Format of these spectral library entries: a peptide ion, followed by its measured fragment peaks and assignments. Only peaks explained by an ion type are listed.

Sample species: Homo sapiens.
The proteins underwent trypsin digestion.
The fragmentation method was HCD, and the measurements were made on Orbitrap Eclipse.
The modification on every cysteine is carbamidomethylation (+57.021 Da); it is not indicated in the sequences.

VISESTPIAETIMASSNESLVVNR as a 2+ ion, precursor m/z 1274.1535
175.120; 13% y1
185.165; 16% a2
213.160; 18% b2
217.082; 14% internal-SE
282.179; 9% b3-H2O
289.162; 24% y2
383.230; 11% internal-TPIA
388.230; 26% y3
401.238; 6% a4
411.225; 24% b4-H2O
429.237; 11% b4
470.267; 6% y4-NH3
487.299; 20% y4
512.274; 10% internal-PIAET
599.301; 14% b6-H2O
617.312; 10% b6
687.413; 16% y6
696.356; 6% b7-H2O
816.459; 6% y7
827.447; 6% b8
930.495; 8% y8
1017.531; 26% y9
1104.567; 55% y10
1175.598; 53% y11
1306.645; 77% y12
1419.737; 24% y13
1520.786; 44% y14
1649.800; 28% y15
1720.859; 40% y16
1930.990; 73% y18
1931.996; 100% y18 isotope
2032.004; 8% y19
Probability correct: 99%

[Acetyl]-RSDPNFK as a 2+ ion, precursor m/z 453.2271
120.081; 55% imm F
129.102; 45% y1-H2O
130.086; 21% y1-NH3
147.113; 35% y1
212.103; 13% internal-PN
276.170; 2% y2-H2O
294.181; 22% y2
359.171; 5% internal-PNF
391.197; 5% y3-NH3
401.178; 100% b3
408.222; 5% y3
488.253; 5% y4-NH3
498.228; 10% b4
505.277; 43% y4
584.277; 9% a5
612.274; 49% b5
707.335; 2% y6
731.343; 22% a6
759.341; 10% b6
Probability correct: 90%

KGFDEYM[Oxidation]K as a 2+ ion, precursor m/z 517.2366
120.081; 6% imm F
129.102; 100% y1-H2O
130.086; 13% y1-NH3
136.076; 18% imm Y
147.113; 24% y1
169.097; 5% b2-NH3
186.124; 5% b2
230.150; 9% y2-CH4SO
294.149; 15% y2
333.194; 3% b3
393.214; 7% y3-CH4SO
431.194; 4% b4-NH3
448.219; 7% b4
449.167; 5% internal-GFDE
457.215; 7% y3
485.237; 44% parent-CH4SO 2+
508.716; 14% parent-NH3 2+
522.256; 5% y4-CH4SO
560.240; 4% b5-NH3
577.267; 11% b5
586.258; 6% y4
637.285; 5% y5-CH4SO
701.286; 6% y5
712.331; 9% a6
722.319; 3% b6-H2O
723.299; 4% b6-NH3
740.325; 14% b6
823.364; 13% b7-CH4SO
841.372; 53% y7-CH4SO
848.350; 7% y6
887.363; 5% b7
905.360; 31% y7
Probability correct: 99%